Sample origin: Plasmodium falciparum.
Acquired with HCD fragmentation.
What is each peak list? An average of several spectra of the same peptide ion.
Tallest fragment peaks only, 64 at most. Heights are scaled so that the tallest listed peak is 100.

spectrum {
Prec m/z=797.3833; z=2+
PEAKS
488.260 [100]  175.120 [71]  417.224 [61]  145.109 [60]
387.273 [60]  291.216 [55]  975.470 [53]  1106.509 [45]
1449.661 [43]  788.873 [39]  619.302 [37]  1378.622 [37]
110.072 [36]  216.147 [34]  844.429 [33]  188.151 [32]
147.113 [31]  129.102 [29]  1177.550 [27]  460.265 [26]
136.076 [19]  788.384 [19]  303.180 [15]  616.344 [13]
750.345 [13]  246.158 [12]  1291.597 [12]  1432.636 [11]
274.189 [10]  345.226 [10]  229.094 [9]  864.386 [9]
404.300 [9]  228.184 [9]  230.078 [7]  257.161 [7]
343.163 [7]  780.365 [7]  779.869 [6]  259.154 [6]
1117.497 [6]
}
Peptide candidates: {"(+144.10)-ASNAMMNNNDLVR": "99%"}
PTMs: an iTRAQ 4-plex tag on the N-terminus; Calculated monoisotopic mass: 1592.7521 Da; Matched intensity: 74%; Cleavages seen: 11 of 12; Order taken from the database: N9-D10
Peak identities: [(488.260, "b4"), (175.120, "y1"), (417.224, "b3"), (145.109, "cleaved tag"), (387.273, "y3"), (975.470, "y8"), (1106.509, "y9"), (788.873, "parent-17^2"), (619.302, "b5"), (1378.622, "y12"), (216.147, "b1"), (844.429, "y7"), (188.151, "a1"), (1177.550, "y10"), (460.265, "a4"), (788.384, "parent-18^2"), (303.180, "b2"), (616.344, "y5"), (750.345, "b6"), (1291.597, "y11"), (274.189, "y2"), (229.094, "int NN"), (864.386, "b7"), (230.078, "int ND"), (257.161, "y2-17"), (343.163, "int NDL")]